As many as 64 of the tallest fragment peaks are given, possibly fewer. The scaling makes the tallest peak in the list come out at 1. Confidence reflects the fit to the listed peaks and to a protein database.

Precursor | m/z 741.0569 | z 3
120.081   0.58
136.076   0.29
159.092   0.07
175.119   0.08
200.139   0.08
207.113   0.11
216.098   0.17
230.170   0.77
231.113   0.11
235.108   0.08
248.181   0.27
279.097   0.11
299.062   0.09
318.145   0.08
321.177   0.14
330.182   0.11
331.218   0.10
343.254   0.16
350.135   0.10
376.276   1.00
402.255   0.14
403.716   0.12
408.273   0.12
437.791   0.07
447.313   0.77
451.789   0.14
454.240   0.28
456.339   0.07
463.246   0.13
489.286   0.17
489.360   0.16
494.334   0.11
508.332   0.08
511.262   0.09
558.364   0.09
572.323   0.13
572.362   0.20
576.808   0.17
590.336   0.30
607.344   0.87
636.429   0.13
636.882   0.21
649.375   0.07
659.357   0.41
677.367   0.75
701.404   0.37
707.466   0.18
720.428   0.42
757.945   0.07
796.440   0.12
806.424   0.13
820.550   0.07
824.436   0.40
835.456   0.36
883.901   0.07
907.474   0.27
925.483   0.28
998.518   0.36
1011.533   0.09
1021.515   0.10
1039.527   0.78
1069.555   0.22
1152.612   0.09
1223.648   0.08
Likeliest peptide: [TMT6plex]-TASTSFTNIAYDLC[Carbamidomethyl]AK[TMT6plex], probability 0.99
Formula: C92[13C]8H159N21[15N]2O31S; Calculated monoisotopic mass: 2220.1502 Da; Backbone bonds with an ion: 15 of 15; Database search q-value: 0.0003; Taxon: Homo sapiens; Measured neutral mass: 2220.149 Da
Interpreted peaks:
120.081   0.58 <immonium F>
136.076   0.29 <immonium Y>
159.092   0.07 <none>
175.119   0.08 <none>
200.139   0.08 <none>
207.113   0.11 <int SF-CO>
216.098   0.17 <int TN>
230.170   0.77 <intact tag>
231.113   0.11 <none>
235.108   0.08 <int SF>
248.181   0.27 <none>
279.097   0.11 <int YD>
299.062   0.09 <none>
318.145   0.08 <none>
321.177   0.14 <none>
330.182   0.11 <none>
331.218   0.10 <b1>
343.254   0.16 <none>
350.135   0.10 <int AYD>
376.276   1.00 <y1>
402.255   0.14 <b2>
403.716   0.12 <none>
408.273   0.12 <none>
437.791   0.07 <none>
447.313   0.77 <y2>
451.789   0.14 <none>
454.240   0.28 <none>
456.339   0.07 <none>
463.246   0.13 <none>
489.286   0.17 <b3>
489.360   0.16 <none>
494.334   0.11 <none>
508.332   0.08 <none>
511.262   0.09 <none>
558.364   0.09 <none>
572.323   0.13 <b4-H2O>
572.362   0.20 <none>
576.808   0.17 <none>
590.336   0.30 <b4>
607.344   0.87 <y3>
636.429   0.13 <none>
636.882   0.21 <none>
649.375   0.07 <a5>
659.357   0.41 <b5-H2O>
677.367   0.75 <b5>
701.404   0.37 <none>
707.466   0.18 <none>
720.428   0.42 <y4>
757.945   0.07 <none>
796.440   0.12 <a6>
806.424   0.13 <b6-H2O>
820.550   0.07 <none>
824.436   0.40 <b6>
835.456   0.36 <y5>
883.901   0.07 <none>
907.474   0.27 <b7-H2O>
925.483   0.28 <b7>
998.518   0.36 <y6>
1011.533   0.09 <a8>
1021.515   0.10 <b8-H2O>
1039.527   0.78 <b8>
1069.555   0.22 <y7>
1152.612   0.09 <b9>
1223.648   0.08 <b10>

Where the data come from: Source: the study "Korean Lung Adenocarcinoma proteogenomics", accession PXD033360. Species of origin: Homo sapiens. Cleaved with trypsin. Fragment spectra were generated by HCD and measured on Q Exactive.